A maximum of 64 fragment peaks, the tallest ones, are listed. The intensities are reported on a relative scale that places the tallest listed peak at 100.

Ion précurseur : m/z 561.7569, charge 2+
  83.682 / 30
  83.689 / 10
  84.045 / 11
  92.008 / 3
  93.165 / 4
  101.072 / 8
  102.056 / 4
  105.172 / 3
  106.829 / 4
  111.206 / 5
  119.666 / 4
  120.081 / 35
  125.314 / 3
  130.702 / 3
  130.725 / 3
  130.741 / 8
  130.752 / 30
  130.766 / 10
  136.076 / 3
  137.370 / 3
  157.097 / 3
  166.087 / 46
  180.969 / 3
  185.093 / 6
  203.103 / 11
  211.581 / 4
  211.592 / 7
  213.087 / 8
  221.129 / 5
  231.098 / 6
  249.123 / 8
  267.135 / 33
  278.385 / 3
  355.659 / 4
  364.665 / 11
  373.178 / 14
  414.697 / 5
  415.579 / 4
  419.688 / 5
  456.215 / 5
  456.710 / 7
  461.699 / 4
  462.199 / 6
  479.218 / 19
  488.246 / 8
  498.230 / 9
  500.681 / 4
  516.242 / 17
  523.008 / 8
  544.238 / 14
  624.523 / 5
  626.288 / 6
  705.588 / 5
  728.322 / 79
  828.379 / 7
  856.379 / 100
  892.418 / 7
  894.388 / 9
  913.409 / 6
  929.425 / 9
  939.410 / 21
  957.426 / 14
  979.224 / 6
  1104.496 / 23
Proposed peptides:
* TEREPDQTF: secure
Modifications: none | Chemical formula: C47H71N13O19 | Mass error: +0.3 ppm | Bonds covered: 5 of 8 | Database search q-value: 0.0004 | Taxon: Homo sapiens | Neutral mass: 1121.499 Da | Stretches of unproven order: T1-E2, R3-E4, P5-D6
Annotation: 166.087 = y1 +F | 267.135 = y2 +T | 892.418 = y7 | 231.098 = b2 +TE | 516.242 = b4 +RE | 728.322 = b6 +PD | 364.665 = b6 2+ | 856.379 = b7 +Q | 957.426 = b8 +T | 479.218 = b8 2+ | 249.123 = y2-H2O | 213.087 = b2-H2O | 498.230 = b4-H2O | 355.659 = b6-H2O 2+ | 419.688 = b7-H2O 2+ | 939.410 = b8-H2O | 203.103 = a2 | 488.246 = a4 | 84.045 = imm. E-H2O | 101.072 = imm. Q | 102.056 = imm. E | 120.081 = imm. F

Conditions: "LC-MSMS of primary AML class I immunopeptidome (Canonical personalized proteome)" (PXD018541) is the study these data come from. organism=Homo sapiens. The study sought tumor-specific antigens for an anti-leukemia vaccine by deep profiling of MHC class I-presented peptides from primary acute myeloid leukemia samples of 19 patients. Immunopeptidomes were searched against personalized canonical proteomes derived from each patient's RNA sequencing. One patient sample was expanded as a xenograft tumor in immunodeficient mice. Conditions of this sample: material: xenograft tumor from NSG mouse; clinical group: acute myeloid leukemia; extract: MHC class I peptides. Which protease was used? None; the peptides were measured undigested. Note that the instrument was Q Exactive HF.